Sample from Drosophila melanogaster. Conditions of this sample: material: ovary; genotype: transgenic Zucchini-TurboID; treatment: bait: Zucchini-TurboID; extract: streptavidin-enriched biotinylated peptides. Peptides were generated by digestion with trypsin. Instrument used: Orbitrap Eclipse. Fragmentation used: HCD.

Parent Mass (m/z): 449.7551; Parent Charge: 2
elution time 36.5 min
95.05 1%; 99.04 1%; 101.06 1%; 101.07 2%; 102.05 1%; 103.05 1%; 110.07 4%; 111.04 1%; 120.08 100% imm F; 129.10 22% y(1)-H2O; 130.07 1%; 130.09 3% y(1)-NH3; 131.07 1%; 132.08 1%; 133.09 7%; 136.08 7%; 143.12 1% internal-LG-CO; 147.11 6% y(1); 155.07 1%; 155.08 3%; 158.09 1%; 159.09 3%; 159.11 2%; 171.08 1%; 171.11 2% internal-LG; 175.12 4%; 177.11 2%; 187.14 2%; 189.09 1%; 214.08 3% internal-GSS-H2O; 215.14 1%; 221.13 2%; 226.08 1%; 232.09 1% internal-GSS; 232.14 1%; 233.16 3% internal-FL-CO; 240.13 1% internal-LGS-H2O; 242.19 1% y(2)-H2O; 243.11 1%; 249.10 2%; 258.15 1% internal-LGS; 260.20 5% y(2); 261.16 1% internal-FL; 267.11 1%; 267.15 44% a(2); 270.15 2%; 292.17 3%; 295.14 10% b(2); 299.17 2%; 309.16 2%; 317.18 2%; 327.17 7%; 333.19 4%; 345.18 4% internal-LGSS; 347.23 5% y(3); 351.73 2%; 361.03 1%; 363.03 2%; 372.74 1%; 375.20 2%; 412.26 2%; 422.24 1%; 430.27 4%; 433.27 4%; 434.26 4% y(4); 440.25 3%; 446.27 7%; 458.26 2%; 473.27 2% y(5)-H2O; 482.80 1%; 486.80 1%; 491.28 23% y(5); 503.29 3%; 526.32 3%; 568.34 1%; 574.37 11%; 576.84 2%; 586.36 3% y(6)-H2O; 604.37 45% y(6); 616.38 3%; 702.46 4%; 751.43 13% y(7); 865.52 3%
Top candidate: FFLGSSLK
Posterior probability: 99%
Modified residues: none | Molecular formula: C44H67N9O11 | Calculated monoisotopic mass: 897.4960 Da | Error: -0.4 ppm | Matched intensity: 68% | Stretches of unproven order: none